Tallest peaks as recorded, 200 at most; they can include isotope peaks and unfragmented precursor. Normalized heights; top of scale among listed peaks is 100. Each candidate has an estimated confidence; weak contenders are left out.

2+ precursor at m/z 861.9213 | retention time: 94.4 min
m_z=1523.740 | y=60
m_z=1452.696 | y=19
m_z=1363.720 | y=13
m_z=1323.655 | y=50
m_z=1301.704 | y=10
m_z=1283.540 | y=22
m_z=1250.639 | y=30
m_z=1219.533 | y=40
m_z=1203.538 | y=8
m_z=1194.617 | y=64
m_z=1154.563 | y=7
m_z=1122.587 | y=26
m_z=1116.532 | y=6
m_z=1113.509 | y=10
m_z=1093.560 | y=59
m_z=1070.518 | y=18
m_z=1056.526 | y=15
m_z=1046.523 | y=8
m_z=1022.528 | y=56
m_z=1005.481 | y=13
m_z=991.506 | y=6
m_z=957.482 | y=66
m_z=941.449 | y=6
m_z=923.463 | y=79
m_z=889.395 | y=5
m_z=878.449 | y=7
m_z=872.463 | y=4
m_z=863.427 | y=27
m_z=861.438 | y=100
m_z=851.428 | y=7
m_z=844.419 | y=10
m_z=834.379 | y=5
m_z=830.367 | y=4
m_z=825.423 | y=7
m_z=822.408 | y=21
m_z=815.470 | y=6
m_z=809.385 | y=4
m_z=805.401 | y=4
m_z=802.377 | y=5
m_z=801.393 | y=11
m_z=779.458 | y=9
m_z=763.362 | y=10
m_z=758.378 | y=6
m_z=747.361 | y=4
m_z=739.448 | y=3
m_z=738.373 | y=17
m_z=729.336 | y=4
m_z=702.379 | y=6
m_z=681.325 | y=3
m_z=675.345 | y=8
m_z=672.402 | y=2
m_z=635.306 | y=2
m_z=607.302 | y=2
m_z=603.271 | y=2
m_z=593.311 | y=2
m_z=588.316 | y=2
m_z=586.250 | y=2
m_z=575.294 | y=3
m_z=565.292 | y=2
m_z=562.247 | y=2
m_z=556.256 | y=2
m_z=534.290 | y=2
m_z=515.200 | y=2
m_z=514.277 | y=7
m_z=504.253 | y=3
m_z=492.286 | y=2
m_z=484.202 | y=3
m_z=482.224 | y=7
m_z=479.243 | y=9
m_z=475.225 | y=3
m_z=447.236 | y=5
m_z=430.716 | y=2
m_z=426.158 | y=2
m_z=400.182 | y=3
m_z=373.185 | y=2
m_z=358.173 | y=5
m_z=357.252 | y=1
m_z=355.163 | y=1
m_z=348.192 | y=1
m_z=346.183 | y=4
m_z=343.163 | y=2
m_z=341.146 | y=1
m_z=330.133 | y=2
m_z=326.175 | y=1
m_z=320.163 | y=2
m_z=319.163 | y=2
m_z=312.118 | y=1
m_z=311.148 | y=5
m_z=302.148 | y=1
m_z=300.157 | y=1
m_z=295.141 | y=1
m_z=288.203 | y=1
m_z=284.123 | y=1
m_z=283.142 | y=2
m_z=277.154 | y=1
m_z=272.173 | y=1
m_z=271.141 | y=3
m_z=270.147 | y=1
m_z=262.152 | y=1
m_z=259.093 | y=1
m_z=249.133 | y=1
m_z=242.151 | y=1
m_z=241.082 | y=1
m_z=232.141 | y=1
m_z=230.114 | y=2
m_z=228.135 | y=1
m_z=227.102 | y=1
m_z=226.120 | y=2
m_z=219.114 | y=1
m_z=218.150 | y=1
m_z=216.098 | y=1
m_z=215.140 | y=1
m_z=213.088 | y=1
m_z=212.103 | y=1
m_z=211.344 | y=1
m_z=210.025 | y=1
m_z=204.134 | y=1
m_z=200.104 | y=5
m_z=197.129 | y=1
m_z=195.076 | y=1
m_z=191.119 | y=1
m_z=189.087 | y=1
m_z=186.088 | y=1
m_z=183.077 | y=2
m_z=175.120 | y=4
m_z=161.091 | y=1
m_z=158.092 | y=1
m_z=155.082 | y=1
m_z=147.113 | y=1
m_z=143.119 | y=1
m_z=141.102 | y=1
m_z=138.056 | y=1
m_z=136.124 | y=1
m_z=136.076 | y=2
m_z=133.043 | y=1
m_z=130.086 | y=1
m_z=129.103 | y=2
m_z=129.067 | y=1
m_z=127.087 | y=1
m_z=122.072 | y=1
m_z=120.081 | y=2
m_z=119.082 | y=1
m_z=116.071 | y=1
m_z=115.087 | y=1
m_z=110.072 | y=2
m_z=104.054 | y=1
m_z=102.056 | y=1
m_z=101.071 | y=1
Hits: {"AQAEETAVTFSLEGNR": 0.99}
Mods: none
Formula: C72H115N21O28
Precursor error: +3.5 ppm
Bond coverage: 13 of 15
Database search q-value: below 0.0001
Neutral mass: 1721.828 Da
Order taken from the database: A1-Q2, G14-N15
Matched peaks:
- 923.463: y8+
- 1194.617: y11+
- 1523.740: y14+
- 1093.560: y10+
- 1022.528: y9+
- 1323.655: y12+
- 822.408: y7+
- 1452.696: y13+
- 675.345: y6+
- 200.104: b2+
- 175.120: y1+
- 346.183: y3+
- 475.225: y4+
- 271.141: b3+
- 400.182: b4+
- 120.081: imm F
- 588.316: y5+
- 183.077: b2-NH3+
- 330.133: int(AEE)
- 241.082: int(EE-H2O)
- 348.192: int(VTF)
- 300.157: int(LEG)
- 259.093: int(EE)
- 101.071: imm Q
- 312.118: int(AEE-H2O)
- 158.092: y1-NH3+
- 102.056: imm E
Probable second peptide in the scan: TQQIQSLALYAGQSGR (2+, m/z 860.96): b2+ 230.114, y2+ 232.141, b3+ 358.173, y4+ 447.236, y5+ 504.253, y6+ 575.294, y11+ 1122.587

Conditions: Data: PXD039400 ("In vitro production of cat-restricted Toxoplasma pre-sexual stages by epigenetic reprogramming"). The study covers Homo sapiens and Toxoplasma gondii RH. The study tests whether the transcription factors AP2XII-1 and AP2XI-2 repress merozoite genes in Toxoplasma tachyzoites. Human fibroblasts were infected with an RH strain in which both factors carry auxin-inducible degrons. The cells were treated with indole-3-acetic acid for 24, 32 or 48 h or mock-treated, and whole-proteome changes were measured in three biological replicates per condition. Sample conditions: strain: RH AP2XII-1 mAID / AP2XI-2 mAID; material: infected human foreskin fibroblast cells; genotype: AP2XII-1 and AP2XI-2 conditional double knockdown (auxin-inducible degron); treatment: indole-3-acetic acid (AP2 depletion); time: 48 h; medium: DMEM with 10% fetal bovine serum. Proteins were subjected to digestion with trypsin. Instrument | Q Exactive HF.